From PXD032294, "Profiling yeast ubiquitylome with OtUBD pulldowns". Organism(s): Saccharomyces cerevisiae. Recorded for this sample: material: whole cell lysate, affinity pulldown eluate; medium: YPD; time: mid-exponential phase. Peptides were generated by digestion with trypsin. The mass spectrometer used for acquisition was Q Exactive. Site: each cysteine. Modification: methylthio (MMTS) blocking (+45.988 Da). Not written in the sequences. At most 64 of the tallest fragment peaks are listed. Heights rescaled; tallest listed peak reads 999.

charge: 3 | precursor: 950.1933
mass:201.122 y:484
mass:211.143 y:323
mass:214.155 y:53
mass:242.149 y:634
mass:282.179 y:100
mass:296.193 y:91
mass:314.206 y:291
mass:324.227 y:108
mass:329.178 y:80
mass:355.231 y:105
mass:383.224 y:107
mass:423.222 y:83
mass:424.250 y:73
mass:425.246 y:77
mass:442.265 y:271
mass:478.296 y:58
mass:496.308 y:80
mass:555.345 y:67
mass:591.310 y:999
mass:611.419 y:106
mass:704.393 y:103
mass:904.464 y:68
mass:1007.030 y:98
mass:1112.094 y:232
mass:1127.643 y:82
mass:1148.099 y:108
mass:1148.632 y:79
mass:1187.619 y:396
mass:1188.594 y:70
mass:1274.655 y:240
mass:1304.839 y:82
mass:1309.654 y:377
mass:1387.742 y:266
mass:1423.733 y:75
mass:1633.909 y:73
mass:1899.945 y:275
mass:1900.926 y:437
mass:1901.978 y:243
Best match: SILQIAPILPGQQFTDKFFIPAFEK (0.90)
Mods: none
Elemental formula: C138H210N30O35
Calculated monoisotopic mass: 2847.5575 Da
Explained intensity: 59%
Organism: Saccharomyces cerevisiae
Measured neutral mass: 2847.558 Da
Fragment assignments:
mass:201.122 y:484 ann:b2
mass:211.143 y:323 ann:internal PI
mass:214.155 y:53 ann:internal LQ-CO
mass:242.149 y:634 ann:internal LQ
mass:282.179 y:100 ann:internal IAP
mass:296.193 y:91 ann:b3-H2O
mass:314.206 y:291 ann:b3
mass:324.227 y:108 ann:internal PIL
mass:329.178 y:80 ann:?
mass:355.231 y:105 ann:internal ILQ
mass:383.224 y:107 ann:?
mass:423.222 y:83 ann:y3
mass:424.250 y:73 ann:b4-H2O
mass:425.246 y:77 ann:?
mass:442.265 y:271 ann:b4
mass:478.296 y:58 ann:internal PILPG
mass:496.308 y:80 ann:?
mass:555.345 y:67 ann:b5
mass:591.310 y:999 ann:y5
mass:611.419 y:106 ann:?
mass:704.393 y:103 ann:y6
mass:904.464 y:68 ann:?
mass:1007.030 y:98 ann:y17^2
mass:1112.094 y:232 ann:y19^2
mass:1127.643 y:82 ann:?
mass:1148.099 y:108 ann:?
mass:1148.632 y:79 ann:?
mass:1187.619 y:396 ann:?
mass:1188.594 y:70 ann:?
mass:1274.655 y:240 ann:?
mass:1304.839 y:82 ann:?
mass:1309.654 y:377 ann:?
mass:1387.742 y:266 ann:?
mass:1423.733 y:75 ann:?
mass:1633.909 y:73 ann:?
mass:1899.945 y:275 ann:y16
mass:1900.926 y:437 ann:?
mass:1901.978 y:243 ann:?